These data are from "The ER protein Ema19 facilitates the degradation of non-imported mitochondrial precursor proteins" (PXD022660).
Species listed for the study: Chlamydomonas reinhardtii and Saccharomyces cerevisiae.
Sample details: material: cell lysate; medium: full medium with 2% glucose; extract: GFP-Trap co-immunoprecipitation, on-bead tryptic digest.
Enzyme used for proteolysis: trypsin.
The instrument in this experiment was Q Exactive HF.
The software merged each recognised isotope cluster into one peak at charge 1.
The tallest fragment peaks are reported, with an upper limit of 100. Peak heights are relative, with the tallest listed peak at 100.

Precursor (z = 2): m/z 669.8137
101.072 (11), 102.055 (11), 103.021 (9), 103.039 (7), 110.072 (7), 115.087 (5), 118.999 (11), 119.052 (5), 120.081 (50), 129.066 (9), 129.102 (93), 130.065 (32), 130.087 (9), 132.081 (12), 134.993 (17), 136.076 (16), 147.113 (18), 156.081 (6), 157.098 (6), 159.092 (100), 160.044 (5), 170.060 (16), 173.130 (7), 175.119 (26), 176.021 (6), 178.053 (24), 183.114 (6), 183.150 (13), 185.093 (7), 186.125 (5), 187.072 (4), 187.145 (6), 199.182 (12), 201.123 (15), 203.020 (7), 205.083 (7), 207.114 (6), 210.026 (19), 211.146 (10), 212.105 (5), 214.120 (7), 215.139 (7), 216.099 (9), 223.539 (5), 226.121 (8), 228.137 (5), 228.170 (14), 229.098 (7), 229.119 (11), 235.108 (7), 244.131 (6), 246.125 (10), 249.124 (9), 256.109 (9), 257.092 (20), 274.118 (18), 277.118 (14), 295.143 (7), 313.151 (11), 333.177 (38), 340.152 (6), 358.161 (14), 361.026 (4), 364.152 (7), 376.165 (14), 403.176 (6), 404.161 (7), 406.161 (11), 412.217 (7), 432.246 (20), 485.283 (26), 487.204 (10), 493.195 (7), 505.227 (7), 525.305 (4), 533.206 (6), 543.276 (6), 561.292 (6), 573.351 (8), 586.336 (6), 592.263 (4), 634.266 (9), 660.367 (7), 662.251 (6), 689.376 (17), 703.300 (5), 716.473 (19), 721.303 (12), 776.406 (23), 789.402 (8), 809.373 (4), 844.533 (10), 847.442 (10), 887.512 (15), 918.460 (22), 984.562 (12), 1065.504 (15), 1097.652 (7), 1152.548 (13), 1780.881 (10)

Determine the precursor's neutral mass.
By the relation M = (m/z − 1.00728) × 2, M is 1337.613 Da.

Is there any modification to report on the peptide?
None.

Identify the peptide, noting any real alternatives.
WSFEEVEVKDA
Estimated probability: 99%

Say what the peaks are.
102.06: immonium E
120.08: immonium F
159.09: immonium W
187.07: y2-H2O
205.08: y2
246.13: a2
256.11: b2-H2O
274.12: b2
333.18: y3
340.15: internal EEV-H2O
358.16: internal EEV
364.15: internal SFE
403.18: b3-H2O
406.16: internal FEE
432.25: y4
487.20: internal EEVE
493.20: internal SFEE
505.23: internal FEEV
543.28: y5-H2O
561.29: y5
660.37: y6
789.40: y7
1065.50: y9
1152.55: y10

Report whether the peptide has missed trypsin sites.
After K9; 1 in total.

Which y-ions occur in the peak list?
y2, y3, y4, y5, y6, y7, y9 and y10.

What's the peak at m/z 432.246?
Ion y4 is the peak at m/z 432.246: the last 4 residues (VKDA), charge 1+.

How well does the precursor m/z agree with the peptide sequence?
Compared with the calculated m/z (669.8142), the error amounts to -0.8 ppm.